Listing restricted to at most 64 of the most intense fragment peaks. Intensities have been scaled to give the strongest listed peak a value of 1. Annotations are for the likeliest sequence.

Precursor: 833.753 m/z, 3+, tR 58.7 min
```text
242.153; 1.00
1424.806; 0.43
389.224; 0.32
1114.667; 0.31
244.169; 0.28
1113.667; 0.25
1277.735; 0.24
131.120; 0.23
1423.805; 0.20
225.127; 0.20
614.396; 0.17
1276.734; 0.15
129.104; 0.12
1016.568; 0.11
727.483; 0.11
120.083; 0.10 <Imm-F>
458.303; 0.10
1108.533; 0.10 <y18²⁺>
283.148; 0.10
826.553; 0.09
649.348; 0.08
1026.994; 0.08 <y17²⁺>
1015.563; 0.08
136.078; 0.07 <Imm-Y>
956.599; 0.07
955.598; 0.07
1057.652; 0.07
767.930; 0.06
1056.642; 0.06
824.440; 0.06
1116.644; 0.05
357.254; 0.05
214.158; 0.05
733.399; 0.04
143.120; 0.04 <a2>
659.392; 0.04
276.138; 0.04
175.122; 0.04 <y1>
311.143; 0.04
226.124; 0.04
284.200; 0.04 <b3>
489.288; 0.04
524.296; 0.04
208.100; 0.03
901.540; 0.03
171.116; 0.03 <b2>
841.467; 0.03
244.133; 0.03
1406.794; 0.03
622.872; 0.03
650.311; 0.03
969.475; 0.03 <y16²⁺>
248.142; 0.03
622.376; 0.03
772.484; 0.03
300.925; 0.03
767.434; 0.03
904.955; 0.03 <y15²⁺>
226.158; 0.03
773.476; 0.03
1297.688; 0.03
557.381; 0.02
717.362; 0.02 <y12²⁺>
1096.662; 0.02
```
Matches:
* GIIYN(+0.98)EFIDREDDIMTGIVER: 90%
PTMs: deamidation on N5; Intensity explained: 9%; Protein match: Transcription termination/antitermination protein NusA (nusA, A0A1D2LU93); Position in protein: 124-144; Organism: Brochothrix thermosphacta; Observed mass: 2498.237 Da; Stretches of unproven order: G1-I2, F7-D9, R10-E20

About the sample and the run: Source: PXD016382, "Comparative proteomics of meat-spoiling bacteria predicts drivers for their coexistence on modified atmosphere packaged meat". Conditions of this sample: material: bacterial cells; medium: meat simulation medium; time: exponential growth phase. Cleaved with trypsin. Which instrument and fragmentation? Q Exactive HF-X and HCD.